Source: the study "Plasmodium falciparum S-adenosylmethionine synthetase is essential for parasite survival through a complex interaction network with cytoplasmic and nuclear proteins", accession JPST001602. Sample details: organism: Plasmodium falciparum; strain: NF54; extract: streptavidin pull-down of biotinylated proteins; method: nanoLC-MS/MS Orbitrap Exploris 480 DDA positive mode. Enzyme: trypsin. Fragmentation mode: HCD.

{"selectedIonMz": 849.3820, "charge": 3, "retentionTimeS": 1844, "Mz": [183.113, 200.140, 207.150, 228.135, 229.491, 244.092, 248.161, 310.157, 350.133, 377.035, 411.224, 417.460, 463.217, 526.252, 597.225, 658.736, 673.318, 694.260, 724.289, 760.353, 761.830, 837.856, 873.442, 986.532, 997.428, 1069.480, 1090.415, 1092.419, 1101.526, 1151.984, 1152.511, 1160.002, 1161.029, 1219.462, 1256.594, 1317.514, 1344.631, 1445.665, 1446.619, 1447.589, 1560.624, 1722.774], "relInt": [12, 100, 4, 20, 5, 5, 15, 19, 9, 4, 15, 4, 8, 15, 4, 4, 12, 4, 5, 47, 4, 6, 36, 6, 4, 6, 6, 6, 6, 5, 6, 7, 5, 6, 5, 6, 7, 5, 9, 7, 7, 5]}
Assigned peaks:
- a2, 200.140
- b2, 228.135
- internal NE, 244.092
- y2, 248.161
- internal SFD, 350.133
- y3, 411.224
- internal ISFD, 463.217
- y4, 526.252
- y5, 673.318
- y6, 760.353
- y7, 873.442
- y8, 986.532
- y19 2+, 1160.002
- y11, 1344.631
- y12, 1445.665
- b13, 1560.624
- y14, 1722.774
Peptide candidates:
1. NINEDTHNYTDENLISFDYTK, 99%
PTMs: none
Share of listed intensity explained: 68%
Bonds covered: 11 of 20
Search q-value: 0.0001
Neutral mass: 2545.124 Da
Stretches of unproven order: N1-I2, N3-H7, N8-Y9, D11-N13, T20-K21